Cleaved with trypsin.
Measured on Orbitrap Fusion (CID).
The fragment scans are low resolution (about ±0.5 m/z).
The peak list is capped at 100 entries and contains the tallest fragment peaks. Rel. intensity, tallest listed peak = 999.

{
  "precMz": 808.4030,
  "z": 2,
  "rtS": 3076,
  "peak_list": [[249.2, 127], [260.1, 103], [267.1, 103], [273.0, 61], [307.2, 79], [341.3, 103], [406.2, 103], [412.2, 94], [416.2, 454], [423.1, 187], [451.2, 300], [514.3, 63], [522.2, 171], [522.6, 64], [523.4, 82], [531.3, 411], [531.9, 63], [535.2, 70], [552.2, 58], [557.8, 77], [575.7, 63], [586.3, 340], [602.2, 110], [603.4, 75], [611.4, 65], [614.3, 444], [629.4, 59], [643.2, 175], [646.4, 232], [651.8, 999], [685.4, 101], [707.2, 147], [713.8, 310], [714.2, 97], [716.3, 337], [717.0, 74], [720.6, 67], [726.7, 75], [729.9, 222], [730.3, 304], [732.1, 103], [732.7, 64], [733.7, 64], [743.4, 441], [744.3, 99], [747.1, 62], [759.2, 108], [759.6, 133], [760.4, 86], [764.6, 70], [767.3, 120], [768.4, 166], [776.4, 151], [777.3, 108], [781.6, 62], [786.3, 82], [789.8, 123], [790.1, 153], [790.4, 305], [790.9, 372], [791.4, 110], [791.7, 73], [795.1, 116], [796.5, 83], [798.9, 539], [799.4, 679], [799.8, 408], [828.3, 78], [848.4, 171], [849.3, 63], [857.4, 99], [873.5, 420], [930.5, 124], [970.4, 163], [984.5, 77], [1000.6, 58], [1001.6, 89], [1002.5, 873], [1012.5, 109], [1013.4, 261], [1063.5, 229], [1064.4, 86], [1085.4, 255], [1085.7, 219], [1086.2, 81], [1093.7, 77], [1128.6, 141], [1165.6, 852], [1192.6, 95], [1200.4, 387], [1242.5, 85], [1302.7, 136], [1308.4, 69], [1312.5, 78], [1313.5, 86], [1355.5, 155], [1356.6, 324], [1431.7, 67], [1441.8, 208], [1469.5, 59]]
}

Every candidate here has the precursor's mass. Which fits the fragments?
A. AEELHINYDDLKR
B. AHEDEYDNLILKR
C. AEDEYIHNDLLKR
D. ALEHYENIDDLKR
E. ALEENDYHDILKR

Choose D, ALEHYENIDDLKR. Matched b and y fragment ions: 8 for A, 4 for B, 5 for C, 20 for D and 9 for E.

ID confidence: 0.99
Marked peaks: 416.2 is y3; 423.1 is a4; 451.2 is b4; 514.3 is y4-NH3; 531.3 is y4; 586.3 is a5; 614.3 is b5; 629.4 is y5-NH3; 646.4 is y5; 651.8 is y10(2+); 716.3 is y11(2+); 743.4 is b6; 744.3 is b6 13C; 799.4 is parent-H2O(2+); 857.4 is b7; 873.5 is y7; 970.4 is b8; 984.5 is y8-H2O; 1002.5 is y8; 1085.4 is b9; 1165.6 is y9; 1200.4 is b10; 1302.7 is y10; 1313.5 is b11; 1431.7 is y11; 1441.8 is b12